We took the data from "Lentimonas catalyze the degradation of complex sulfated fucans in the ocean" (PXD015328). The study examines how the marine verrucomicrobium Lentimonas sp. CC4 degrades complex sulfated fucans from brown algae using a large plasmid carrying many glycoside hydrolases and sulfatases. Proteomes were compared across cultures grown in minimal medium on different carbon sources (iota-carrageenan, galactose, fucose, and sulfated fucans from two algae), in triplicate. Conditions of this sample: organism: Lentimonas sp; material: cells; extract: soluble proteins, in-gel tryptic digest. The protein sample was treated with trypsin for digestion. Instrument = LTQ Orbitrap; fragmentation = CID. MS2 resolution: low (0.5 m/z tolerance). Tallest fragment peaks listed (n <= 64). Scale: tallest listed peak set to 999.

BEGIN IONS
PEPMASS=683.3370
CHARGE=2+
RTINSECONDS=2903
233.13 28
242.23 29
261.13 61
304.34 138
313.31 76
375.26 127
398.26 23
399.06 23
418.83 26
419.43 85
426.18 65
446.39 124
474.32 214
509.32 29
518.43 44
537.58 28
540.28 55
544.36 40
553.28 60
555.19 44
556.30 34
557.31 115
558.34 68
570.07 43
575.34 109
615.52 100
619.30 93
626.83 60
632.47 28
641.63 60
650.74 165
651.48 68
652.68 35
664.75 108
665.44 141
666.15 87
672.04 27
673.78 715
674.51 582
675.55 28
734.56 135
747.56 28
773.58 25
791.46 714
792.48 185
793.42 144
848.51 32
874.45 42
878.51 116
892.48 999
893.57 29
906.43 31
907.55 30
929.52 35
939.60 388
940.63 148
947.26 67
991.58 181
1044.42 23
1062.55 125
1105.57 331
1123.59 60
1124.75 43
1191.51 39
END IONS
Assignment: IFNVTGDTVDER (prob. 99%)
Bonds covered: 11 of 11; Observed mass: 1364.659 Da; Order taken from the database: none
Assignments: 233.13 a2+, 261.13 b2+, 304.34 y2+, 375.26 b3+, 419.43 y3+, 446.39 a4+, 474.32 b4+, 518.43 y4+, 553.28 y10++, 557.31 b5-H2O+, 575.34 b5+, 619.30 y5+, 626.83 y11++, 632.47 b6+, 674.51 prec-H2O++, 734.56 y6+, 747.56 b7+, 791.46 y7+, 792.48 y7+ isotope, 848.51 b8+, 874.45 y8-H2O+, 892.48 y8+, 893.57 y8+ isotope, 929.52 b9-H2O+, 991.58 y9+, 1062.55 b10+, 1105.57 y10+, 1191.51 b11+